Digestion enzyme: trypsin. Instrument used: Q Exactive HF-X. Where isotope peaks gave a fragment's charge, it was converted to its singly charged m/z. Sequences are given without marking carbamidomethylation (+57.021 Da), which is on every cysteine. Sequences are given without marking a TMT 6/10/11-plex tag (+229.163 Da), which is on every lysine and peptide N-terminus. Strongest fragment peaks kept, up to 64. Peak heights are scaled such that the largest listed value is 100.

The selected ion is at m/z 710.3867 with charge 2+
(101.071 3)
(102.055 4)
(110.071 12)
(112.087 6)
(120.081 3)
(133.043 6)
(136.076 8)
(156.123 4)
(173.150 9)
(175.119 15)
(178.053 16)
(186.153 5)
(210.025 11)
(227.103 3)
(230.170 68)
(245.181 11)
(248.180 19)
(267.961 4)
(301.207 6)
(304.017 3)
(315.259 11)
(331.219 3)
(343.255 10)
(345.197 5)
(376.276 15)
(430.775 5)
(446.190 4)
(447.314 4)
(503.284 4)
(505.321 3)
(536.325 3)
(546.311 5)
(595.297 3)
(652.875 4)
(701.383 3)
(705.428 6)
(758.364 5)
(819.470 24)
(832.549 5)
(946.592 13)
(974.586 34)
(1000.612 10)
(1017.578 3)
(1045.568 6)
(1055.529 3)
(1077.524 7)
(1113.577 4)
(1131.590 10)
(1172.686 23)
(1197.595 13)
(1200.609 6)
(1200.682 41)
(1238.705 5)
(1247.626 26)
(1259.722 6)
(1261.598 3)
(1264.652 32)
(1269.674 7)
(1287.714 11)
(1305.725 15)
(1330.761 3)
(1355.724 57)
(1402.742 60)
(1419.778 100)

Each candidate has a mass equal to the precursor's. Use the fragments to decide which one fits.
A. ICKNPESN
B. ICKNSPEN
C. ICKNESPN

A, which is ICKNPESN. Matched b and y ions: 8 for A, 6 for B and 6 for C.

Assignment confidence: very high
Marked peaks: 230.170 is whole tag, 1200.682 is b6+, 974.586 is b4+, 1172.686 is a6+, 946.592 is a4+, 1287.714 is b7+, 315.259 is a1+, 343.255 is b1+, 1077.524 is y7+, 1259.722 is a7+, 133.043 is C(cam) immonium, 832.549 is a3+, 503.284 is b2+, 102.055 is E immonium, 446.190 is y4+, 701.383 is precursor-H2O++, 536.325 is b5++